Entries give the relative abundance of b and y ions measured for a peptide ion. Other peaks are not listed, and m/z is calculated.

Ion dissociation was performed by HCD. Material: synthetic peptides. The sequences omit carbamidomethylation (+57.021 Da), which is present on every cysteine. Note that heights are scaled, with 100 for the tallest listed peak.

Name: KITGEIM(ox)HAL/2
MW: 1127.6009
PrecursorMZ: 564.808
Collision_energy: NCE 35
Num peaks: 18
132.10 11 y1
203.14 19 y2
242.19 41 b2
340.20 96 y3
343.23 11 b3
395.21 4 b7 2+
463.74 74 b8 2+
487.23 30 y4
499.26 30 b9 2+
529.30 11 b5
600.32 11 y5
642.38 26 b6
729.36 7 y6
786.38 26 y7
789.42 56 b7
887.43 100 y8
926.48 7 b8
1000.51 22 y9

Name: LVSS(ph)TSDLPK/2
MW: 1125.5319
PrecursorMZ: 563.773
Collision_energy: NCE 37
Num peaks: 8
147.11 19 y1
213.16 25 b2
244.17 100 y2
357.25 18 y3
472.28 4 y4
559.31 8 y5
660.36 8 y6
914.39 3 y8

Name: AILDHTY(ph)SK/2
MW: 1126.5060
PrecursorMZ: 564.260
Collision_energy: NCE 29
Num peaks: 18
147.11 9 y1
185.13 49 b2
234.14 8 y2
298.21 6 b3
358.14 22 y5 2+
413.24 6 b4
415.66 18 y6 2+
472.20 100 y7 2+
477.17 14 y3
528.74 24 y8 2+
550.30 8 b5
578.22 32 y4
651.35 4 b6
715.28 42 y5
830.31 59 y6
894.38 6 b7
943.39 80 y7
981.41 6 b8

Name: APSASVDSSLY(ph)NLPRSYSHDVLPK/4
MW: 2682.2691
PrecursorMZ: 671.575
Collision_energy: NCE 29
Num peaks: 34
147.11 18 y1
169.10 31 b2
244.17 100 y2
256.13 23 b3
327.17 24 b4
357.25 19 y3
414.20 8 b5
433.57 4 y11 3+
456.32 10 y4
509.28 4 y13 3+
513.27 5 b6
571.34 8 y5
590.29 3 y14 3+
627.98 15 y15 3+
628.29 30 b7
649.85 37 y11 2+
656.99 12 y16 3+
706.39 12 y12 2+
708.40 3 y6
715.33 7 b8
743.33 12 b20 3+
763.41 19 y13 2+
776.35 5 b21 3+
795.44 5 y7
802.36 8 b9
819.88 4 b15 2+
863.40 7 b16 2+
871.42 5 y23 3+
884.92 47 y14 2+
941.47 21 y15 2+
984.98 15 y16 2+
1028.50 22 y17 2+
1045.53 5 y9
1086.01 25 y18 2+

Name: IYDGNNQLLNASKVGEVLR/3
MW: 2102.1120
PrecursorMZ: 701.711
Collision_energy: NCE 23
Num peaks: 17
277.15 22 b2
392.18 7 b3
444.27 2 y8 2+
479.79 2 y9 2+
536.81 6 y10 2+
573.34 5 y5
593.35 5 y11 2+
649.89 5 y12 2+
672.40 3 y6
713.92 5 y13 2+
770.94 7 y14 2+
827.97 5 y15 2+
856.48 22 y16 2+
887.53 1 y8
913.99 100 y17 2+
995.52 22 y18 2+
1072.61 1 y10

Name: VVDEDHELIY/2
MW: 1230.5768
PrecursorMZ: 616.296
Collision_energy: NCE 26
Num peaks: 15
182.08 68 y1
199.14 24 b2
295.17 17 y2
314.17 3 b3
412.67 7 b7 2+
469.22 13 b8 2+
525.76 2 b9 2+
695.30 3 b6
789.38 2 y6
824.34 22 b7
918.42 3 y7
937.43 100 b8
1033.45 46 y8
1050.51 71 b9
1132.52 7 y9

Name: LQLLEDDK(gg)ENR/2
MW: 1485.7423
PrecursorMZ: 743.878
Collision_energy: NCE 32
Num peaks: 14
175.12 9 y1
242.15 100 b2
289.16 10 y2
355.23 33 b3
418.20 6 y3
566.77 6 y8 2+
623.31 5 y9 2+
660.34 23 y4
687.34 4 y10 2+
775.37 24 y5
890.40 38 y6
1019.44 84 y7
1132.52 71 y8
1245.61 84 y9

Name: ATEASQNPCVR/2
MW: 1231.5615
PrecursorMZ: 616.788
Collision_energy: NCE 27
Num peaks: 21
173.09 24 b2
175.12 17 y1
274.19 4 y2
302.13 25 b3
373.17 20 b4
387.19 2 y6 2+
430.71 6 y7 2+
434.22 4 y3
460.20 7 b5
466.22 4 y8 2+
530.75 13 y9 2+
531.27 100 y4
581.27 8 y10 2+
588.26 5 b6
645.31 56 y5
702.31 12 b7
773.37 42 y6
860.40 84 y7
931.44 58 y8
1058.46 1 b10
1060.48 28 y9

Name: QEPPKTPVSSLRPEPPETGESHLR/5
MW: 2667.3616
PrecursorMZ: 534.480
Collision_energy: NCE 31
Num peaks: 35
175.12 24 y1
213.13 11 y3 2+
256.65 32 y4 2+
258.11 35 b2
288.20 16 y2
321.17 11 y5 2+
349.68 22 y6 2+
400.21 65 y7 2+
425.26 24 y3
482.76 11 b9 2+
502.25 14 y13 3+
512.29 73 y4
513.25 22 y9 2+
516.28 14 b14 3+
526.27 16 b10 2+
561.78 65 y10 2+
568.96 5 y15 3+
597.97 76 y16 3+
626.30 8 y11 2+
630.99 19 y17 3+
641.34 43 y5
657.68 14 b18 3+
663.34 65 y18 3+
681.36 8 b6
697.03 8 y19 3+
698.36 100 y6
752.88 8 y13 2+
799.41 92 y7
809.42 8 y14 2+
852.94 19 y15 2+
896.45 86 y16 2+
928.45 24 y8
945.99 16 y17 2+
994.51 27 y18 2+
1025.50 30 y9